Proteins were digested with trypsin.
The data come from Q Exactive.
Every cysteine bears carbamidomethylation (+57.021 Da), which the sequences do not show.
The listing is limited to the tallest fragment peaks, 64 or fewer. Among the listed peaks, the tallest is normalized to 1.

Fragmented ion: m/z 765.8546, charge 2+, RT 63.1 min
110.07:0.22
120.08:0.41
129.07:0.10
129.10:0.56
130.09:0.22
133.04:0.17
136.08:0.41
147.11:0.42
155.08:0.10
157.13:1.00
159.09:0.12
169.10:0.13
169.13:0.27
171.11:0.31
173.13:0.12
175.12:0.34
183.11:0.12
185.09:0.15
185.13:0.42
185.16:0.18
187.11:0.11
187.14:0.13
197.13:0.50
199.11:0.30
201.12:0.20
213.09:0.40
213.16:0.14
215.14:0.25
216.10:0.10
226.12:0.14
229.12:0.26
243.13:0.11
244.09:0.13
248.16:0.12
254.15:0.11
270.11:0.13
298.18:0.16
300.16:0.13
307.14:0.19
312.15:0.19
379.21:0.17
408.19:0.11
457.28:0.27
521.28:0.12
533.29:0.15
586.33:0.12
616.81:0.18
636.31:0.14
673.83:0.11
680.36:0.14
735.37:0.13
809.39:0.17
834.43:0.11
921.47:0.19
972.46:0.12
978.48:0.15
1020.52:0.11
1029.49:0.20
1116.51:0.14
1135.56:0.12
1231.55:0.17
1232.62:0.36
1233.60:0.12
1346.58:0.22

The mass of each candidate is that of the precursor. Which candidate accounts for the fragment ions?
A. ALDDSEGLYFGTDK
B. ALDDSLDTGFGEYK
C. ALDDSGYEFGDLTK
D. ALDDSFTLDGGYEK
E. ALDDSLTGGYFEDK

Best fit: C
Count the b and y ions that match: 7 for A, 7 for B, 12 for C, 7 for D and 8 for E.

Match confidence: very high, 99%
Ions assigned: a2 (157.13); y1-H2O (129.10); y1 (147.11); b2 (185.13); immonium Y (136.08); immonium F (120.08); y12 (1346.58); y1-NH3 (130.09); y9 (1029.49); y7 (809.39); y11 (1231.55); y5 (533.29); y6 (680.36); y10 (1116.51); b3 (300.16); y2 (248.16); y8 (972.46)
Probably mixed in: VPTPDVSVVDLTCK, charge 2, m/z 765.40; its peaks: b2 (197.13); b3 (298.18); y2 (307.14); y3 (408.19); y4 (521.28); y6 (735.37); y8 (921.47); y10 (1135.56); y11 (1232.62)